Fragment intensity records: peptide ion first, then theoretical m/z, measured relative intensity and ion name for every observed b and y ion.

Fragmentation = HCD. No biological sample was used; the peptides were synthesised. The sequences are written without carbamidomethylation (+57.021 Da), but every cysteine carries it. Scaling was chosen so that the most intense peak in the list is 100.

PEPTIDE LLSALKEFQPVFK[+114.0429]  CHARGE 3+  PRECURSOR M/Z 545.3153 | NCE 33
131.08 2 y1^2
227.18 36 b2
254.15 3 y3^2
261.16 60 y1
302.68 5 y4^2
314.21 4 b3
385.24 4 b4
408.22 100 y2
498.33 2 b5
507.29 7 y3
515.80 2 b9^2
564.33 1 b10^2
568.81 1 y8^2
604.35 58 y4
625.35 1 y9^2
704.39 9 y11^2
732.40 3 y5
755.47 4 b7
760.93 4 y12^2
879.47 1 y6
902.53 6 b8
1008.51 2 y7
1030.59 8 b9
1136.61 3 y8

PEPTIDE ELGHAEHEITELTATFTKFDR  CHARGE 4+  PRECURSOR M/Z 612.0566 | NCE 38
175.12 100 y1
243.13 16 b2
290.15 7 y2
333.68 11 y5^2
387.68 24 b7^2
407.22 8 y6^2
437.21 62 y3
452.20 29 b8^2
457.74 12 y7^2
508.25 8 b5
508.74 7 b9^2
543.78 17 y9^2
559.27 8 b10^2
565.31 48 y4
600.32 13 y10^2
623.79 14 b11^2
637.29 7 b6
666.36 73 y5
715.37 8 y12^2
774.35 20 b7
813.43 61 y6
903.40 10 b8
914.47 60 y7
985.51 45 y8
1073.53 7 y18^2
1086.56 41 y9
1199.64 14 y10

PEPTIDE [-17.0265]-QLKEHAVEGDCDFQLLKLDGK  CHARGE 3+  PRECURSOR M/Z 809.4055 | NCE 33
147.11 24 y1
204.13 100 y2
225.12 4 b2
310.16 8 b5^2
319.16 56 y3
337.22 2 y6^2
345.68 8 b6^2
353.22 6 b3
393.76 4 y7^2
395.22 4 b7^2
432.25 60 y4
457.79 4 y8^2
459.74 7 b8^2
482.26 22 b4
488.25 4 b9^2
531.32 9 y9^2
545.76 24 b10^2
560.34 68 y5
588.83 3 y10^2
619.32 35 b5
625.78 6 b11^2
668.85 6 y11^2
673.42 58 y6
683.29 59 b12^2
690.36 48 b6
726.36 3 y12^2
754.87 6 y13^2
756.82 9 b13^2
786.51 56 y7
789.43 48 b7
819.40 7 y14^2
820.85 14 b14^2
868.93 5 y15^2
877.40 4 b15^2
904.45 6 y16^2
914.57 18 y8
918.47 25 b8
972.98 4 y17^2
975.49 7 b9
1054.53 3 b18^2
1061.64 13 y9
1090.52 25 b10
1112.04 5 b19^2
1176.66 8 y10
1250.55 3 b11
1336.69 3 y11
1365.57 26 b12
1508.74 4 y13
1512.64 10 b13
1640.70 3 b14

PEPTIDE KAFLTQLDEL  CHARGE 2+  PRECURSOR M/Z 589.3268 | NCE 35
132.10 95 y1
200.14 10 b2
261.14 11 y2
345.20 5 b6^2
347.21 29 b3
376.17 6 y3
460.29 61 b4
561.34 30 b5
689.40 80 b6
802.48 32 b7
917.51 100 b8
1046.55 43 b9

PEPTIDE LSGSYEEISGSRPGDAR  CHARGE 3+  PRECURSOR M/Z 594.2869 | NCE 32
175.12 7 y1
201.12 20 b2
246.16 52 y2
345.18 2 b4
408.21 3 y8^2
451.73 10 y9^2
508.27 17 y10^2
515.26 9 y5
572.79 25 y11^2
637.31 38 y12^2
718.84 35 y13^2
762.36 19 y14^2
790.87 99 y15^2
834.38 100 y16^2

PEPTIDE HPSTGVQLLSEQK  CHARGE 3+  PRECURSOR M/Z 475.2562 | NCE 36
147.11 15 y1
235.12 88 b2
275.17 30 y2
290.15 6 b6^2
354.18 4 b7^2
404.21 7 y3
423.20 3 b4
480.22 100 b5
491.25 89 y4
579.29 62 b6
604.33 61 y5
707.35 44 b7
717.41 35 y6
820.43 10 b8
845.47 4 y7

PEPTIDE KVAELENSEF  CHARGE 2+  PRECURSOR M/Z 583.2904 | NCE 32
166.09 100 y1
228.17 4 b2
295.13 3 y2
299.21 7 b3
335.69 1 b6^2
382.16 2 y3
392.71 2 b7^2
428.25 12 b4
436.23 9 b8^2
496.20 1 y4
541.33 21 b5
670.38 28 b6
784.42 23 b7
871.45 29 b8
1000.49 32 b9

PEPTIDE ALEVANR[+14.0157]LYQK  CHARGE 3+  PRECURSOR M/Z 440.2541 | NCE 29
147.11 13 y1
185.13 25 b2
275.17 5 y2
314.17 3 b3
418.24 3 y6^2
438.23 4 y3
453.76 24 y7^2
503.30 45 y8^2
551.32 2 y4
567.82 100 y9^2
624.36 13 y10^2
835.48 5 y6
906.52 16 y7
1005.58 2 y8